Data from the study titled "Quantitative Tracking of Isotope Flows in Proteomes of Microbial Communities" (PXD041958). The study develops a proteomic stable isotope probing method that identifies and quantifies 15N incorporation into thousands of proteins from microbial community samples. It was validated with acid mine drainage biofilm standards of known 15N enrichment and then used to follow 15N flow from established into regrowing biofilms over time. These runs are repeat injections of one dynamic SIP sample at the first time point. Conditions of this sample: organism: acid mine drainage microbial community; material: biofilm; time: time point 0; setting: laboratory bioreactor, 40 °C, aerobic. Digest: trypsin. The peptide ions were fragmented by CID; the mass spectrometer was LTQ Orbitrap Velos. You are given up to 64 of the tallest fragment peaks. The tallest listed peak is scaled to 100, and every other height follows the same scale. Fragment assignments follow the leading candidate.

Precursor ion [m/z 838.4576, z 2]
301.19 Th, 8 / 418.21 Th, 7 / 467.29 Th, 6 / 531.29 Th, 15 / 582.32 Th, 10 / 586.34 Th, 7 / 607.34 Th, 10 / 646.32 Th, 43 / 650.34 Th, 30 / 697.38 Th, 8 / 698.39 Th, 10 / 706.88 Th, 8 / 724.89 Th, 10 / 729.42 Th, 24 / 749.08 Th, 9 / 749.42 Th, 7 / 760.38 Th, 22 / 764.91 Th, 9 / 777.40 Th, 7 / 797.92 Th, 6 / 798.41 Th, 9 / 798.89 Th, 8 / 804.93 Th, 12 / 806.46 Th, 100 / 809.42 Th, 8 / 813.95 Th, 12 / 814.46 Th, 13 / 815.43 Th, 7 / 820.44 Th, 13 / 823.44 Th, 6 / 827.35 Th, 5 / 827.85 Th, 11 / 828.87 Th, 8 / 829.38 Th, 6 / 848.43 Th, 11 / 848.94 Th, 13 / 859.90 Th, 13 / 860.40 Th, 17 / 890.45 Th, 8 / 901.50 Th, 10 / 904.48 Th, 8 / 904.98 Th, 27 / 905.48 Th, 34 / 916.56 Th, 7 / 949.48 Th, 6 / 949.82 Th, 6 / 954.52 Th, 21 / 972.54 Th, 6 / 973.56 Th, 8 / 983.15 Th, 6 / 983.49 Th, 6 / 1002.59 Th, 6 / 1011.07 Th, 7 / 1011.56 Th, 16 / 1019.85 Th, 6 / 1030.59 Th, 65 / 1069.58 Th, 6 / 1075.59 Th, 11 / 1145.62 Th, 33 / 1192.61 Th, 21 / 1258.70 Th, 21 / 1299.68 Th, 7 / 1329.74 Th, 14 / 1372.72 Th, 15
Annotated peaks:
| m/z | ion |
|---|---|
| 607.34 | y5 |
| 973.56 | y9 |
| 1030.59 | y10 |
| 1145.62 | y11 |
| 1258.70 | y12 |
| 1329.74 | y13 |
| 729.42 | y14++ |
| 418.21 | b4 |
| 531.29 | b5 |
| 646.32 | b6 |
| 1069.58 | b11 |
| 467.29 | b5-CH4SO |
| 582.32 | b6-CH4SO |
| 806.46 | prec-CH4SO++ |
ID: AM[Oxidation]KAIDGGPVIFELAK - 99%
PTMs: oxidation on M2; Chemical formula: C76H126N18O22S; Calculated mass: 1674.9015 Da; Error: -0.5 ppm; Matched intensity: 40%; Order taken from the database: A1-M2, G8-I11, F12-K16